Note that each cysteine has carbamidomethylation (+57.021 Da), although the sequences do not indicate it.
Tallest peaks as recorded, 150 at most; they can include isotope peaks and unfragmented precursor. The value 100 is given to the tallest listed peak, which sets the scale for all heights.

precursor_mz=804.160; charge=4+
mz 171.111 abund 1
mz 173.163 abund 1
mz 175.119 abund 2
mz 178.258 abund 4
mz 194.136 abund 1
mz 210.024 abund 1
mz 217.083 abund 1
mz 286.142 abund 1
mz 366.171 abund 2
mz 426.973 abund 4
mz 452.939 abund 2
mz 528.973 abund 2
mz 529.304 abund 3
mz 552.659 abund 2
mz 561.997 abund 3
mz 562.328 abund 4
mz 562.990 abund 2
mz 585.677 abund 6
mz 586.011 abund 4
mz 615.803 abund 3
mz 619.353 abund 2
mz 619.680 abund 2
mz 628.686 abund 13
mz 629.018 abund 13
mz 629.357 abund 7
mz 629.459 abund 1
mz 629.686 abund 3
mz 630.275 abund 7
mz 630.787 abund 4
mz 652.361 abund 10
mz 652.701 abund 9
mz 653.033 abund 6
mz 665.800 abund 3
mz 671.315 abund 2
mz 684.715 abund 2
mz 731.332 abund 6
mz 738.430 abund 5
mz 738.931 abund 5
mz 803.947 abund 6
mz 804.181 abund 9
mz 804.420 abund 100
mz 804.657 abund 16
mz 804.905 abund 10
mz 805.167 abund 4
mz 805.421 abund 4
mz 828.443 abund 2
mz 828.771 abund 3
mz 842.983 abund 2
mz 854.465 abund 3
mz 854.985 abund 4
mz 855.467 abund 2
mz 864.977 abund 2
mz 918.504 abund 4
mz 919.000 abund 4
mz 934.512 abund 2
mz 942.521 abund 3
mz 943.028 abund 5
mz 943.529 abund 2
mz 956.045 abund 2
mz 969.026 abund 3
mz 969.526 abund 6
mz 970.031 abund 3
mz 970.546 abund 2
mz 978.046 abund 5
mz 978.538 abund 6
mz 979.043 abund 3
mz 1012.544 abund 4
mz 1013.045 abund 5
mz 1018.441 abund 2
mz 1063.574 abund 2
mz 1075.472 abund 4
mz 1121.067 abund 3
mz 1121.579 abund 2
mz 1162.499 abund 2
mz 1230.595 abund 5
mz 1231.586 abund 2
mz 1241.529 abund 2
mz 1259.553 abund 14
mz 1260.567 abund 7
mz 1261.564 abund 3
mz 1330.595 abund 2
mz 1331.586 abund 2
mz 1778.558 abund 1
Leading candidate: RFIPRPRPAAPPPMVAEAPSGGTEPGSEGER
How sure: 0.90
Competing matches: none
Mods: none | Elemental formula: C139H221N43O43S | Calculated monoisotopic mass: 3212.6149 Da | Bonds covered: 11 of 30 | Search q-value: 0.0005 | Protein match: Y-box-binding protein 2 (Ybx2, Q9Z2C8) | Position in protein: 184-214 | Observed mass: 3212.611 Da
Fragment assignments: internal-VA at 171.111, y1 at 175.119, internal-SE at 217.083, y7(2+) at 366.171, b12(3+) at 452.939, b14(3+) at 528.973, b14(3+) M+1 at 529.304, b15(3+) at 561.997, b15(3+) M+1 at 562.328, b16(3+) at 585.677, b16(3+) M+1 at 586.011, b17(3+) at 628.686, b17(3+) M+1 at 629.018, b17(3+) M+2 at 629.357, y13(2+) at 630.275, b18(3+) at 652.361, b18(3+) M+1 at 652.701, b18(3+) M+2 at 653.033, y14(2+) at 665.800, b19(3+) at 684.715, y7 at 731.332, b24(3+) at 828.443, b24(3+) M+1 at 828.771, b17(2+) at 942.521, b17(2+) M+1 at 943.028, b17(2+) M+2 at 943.529, b18-H2O(2+) at 969.026, b18-NH3(2+) at 969.526, b18-NH3(2+) M+1 at 970.031, b18(2+) at 978.046, y10 at 1018.441, y11 at 1075.472, y12 at 1162.499, y13-H2O at 1241.529, y13 at 1259.553, y13 M+1 at 1260.567, y13 M+2 at 1261.564, y14 at 1330.595

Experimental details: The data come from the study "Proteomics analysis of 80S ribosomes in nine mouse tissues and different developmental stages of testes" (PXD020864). Species: Mus musculus. Recorded for this sample: material: testis; time: adult; extract: 80S ribosome (monosome) proteins. The digesting enzyme was trypsin. Acquisition: HCD on Orbitrap Fusion Lumos.